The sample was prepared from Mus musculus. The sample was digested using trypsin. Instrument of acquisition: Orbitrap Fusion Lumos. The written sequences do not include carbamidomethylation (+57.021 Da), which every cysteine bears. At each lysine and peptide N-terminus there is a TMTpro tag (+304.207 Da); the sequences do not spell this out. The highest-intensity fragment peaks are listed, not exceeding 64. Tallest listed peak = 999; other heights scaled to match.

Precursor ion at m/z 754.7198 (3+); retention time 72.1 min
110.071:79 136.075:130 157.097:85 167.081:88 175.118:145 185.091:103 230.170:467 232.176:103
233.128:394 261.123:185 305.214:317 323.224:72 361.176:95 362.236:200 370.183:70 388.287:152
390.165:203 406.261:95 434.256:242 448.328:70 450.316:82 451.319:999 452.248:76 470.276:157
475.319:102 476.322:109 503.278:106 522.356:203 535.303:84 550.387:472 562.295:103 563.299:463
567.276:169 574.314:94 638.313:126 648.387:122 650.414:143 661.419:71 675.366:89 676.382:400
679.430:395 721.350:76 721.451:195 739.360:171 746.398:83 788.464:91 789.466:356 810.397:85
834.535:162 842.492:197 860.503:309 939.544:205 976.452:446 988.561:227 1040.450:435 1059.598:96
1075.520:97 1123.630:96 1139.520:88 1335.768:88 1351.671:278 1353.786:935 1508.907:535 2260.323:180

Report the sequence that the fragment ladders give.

The precursor at m/z 754.7198 with charge 3+ has a neutral mass of 2261.138 Da.

y-ion ladder, read starting at the C-terminus, from H2O plus a proton (19.018):
y1 451.319: +432.301 = K(+304.21)
y2 550.387: +99.068 = V
y3 679.430: +129.043 = E
y4 842.492: +163.062 = Y
y5 939.544: +97.052 = P
y7 1123.630: +184.086 = maybe P + S; order not shown
The gap from the last y ion to the whole peptide (MH+) is 1138.51, which corresponds to an open gap

With a proton (1.007) as the starting point, the b ladder from the N-terminus reads:
b1 452.248: +451.241 = M(+15.99) with the terminal +304.21
b2 567.276: +115.028 = D
b3 638.313: +71.037 = A
b4 739.360: +101.047 = T
b5 810.397: +71.037 = A
b7 1040.450: +230.053 = a gap consistent with D + D
b8 1139.520: +99.070 = V

These singly charged ions give only part of the sequence: M[Oxidation]DATA[230.053 Da]V[184.086 Da]PYEVK.

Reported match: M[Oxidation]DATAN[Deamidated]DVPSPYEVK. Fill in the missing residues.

N[Deamidated]D accounts for the 230.053 gap (calc. 230.054).
PS accounts for the 184.086 gap (calc. 184.085).
Calculated mass 2261.138 Da; observed 2261.138 Da.

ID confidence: 95%
Annotated peaks:
- imm(Y), 136.075
- tag ion, 305.214
- int. PYE, 390.165
- y1, 451.319
- b1, 452.248
- y5++, 470.276
- b2-CH4SO, 503.278
- y2, 550.387
- b2, 567.276
- b3-CH4SO, 574.314
- b3, 638.313
- y3-H2O, 661.419
- b4-CH4SO, 675.366
- y3, 679.430
- b4-H2O, 721.350
- b4, 739.360
- b5-CH4SO, 746.398
- b5, 810.397
- y4, 842.492
- y5, 939.544
- b7-CH4SO, 976.452
- b7, 1040.450
- b8-CH4SO, 1075.520
- y7, 1123.630
- b8, 1139.520